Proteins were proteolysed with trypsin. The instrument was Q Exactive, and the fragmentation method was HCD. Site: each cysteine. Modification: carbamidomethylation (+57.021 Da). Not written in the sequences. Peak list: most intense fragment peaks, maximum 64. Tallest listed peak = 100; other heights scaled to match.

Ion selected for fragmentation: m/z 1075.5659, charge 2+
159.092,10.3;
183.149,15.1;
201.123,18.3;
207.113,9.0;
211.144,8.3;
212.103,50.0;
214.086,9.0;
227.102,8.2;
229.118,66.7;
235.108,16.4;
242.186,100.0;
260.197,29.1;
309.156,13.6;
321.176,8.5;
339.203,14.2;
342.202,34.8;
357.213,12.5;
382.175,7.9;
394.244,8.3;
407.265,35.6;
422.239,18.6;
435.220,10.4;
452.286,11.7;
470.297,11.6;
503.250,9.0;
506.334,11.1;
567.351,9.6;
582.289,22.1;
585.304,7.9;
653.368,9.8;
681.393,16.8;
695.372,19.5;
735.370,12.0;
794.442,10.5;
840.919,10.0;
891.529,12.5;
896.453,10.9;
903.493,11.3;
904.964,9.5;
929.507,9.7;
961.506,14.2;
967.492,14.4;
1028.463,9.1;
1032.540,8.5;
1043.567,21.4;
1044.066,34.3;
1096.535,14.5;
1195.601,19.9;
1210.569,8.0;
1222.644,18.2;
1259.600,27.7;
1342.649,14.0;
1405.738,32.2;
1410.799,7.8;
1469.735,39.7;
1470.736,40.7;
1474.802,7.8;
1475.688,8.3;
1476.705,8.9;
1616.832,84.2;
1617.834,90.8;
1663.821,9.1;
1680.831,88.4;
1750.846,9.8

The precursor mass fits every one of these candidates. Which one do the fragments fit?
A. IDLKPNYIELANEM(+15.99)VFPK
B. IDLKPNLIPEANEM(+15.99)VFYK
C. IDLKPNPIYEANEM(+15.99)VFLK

Option C.

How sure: 0.99
Peak labels: 242.186 [y2-H2O] | 1617.834 [y14-CH4SO isotope] | 1680.831 [y14] | 1616.832 [y14-CH4SO] | 229.118 [b2] | 1470.736 [y12 isotope] | 1469.735 [y12] | 407.265 [y3] | 342.202 [b3] | 1044.066 [p-CH4SO++ isotope] | 1405.738 [y12-CH4SO] | 260.197 [y2] | 1259.600 [y10] | 1043.567 [p-CH4SO++] | 1195.601 [y10-CH4SO] | 422.239 [int. PNPI] | 201.123 [a2] | 681.393 [b6] | 1096.535 [y9] | 967.492 [y8] | 961.506 [y16++] | 309.156 [int. PNP] | 891.529 [b8] | 357.213 [int. DLK] | 735.370 [y12++] | 452.286 [b4-H2O] | 470.297 [b4] | 903.493 [y8-CH4SO] | 506.334 [y4] | 896.453 [y7] | 840.919 [y14++] | 653.368 [y5] | 929.507 [y16-CH4SO++] | 567.351 [b5] | 904.964 [y15++] | 503.250 [int. PIYE] | 1032.540 [y9-CH4SO] | 585.304 [int. PNPIY]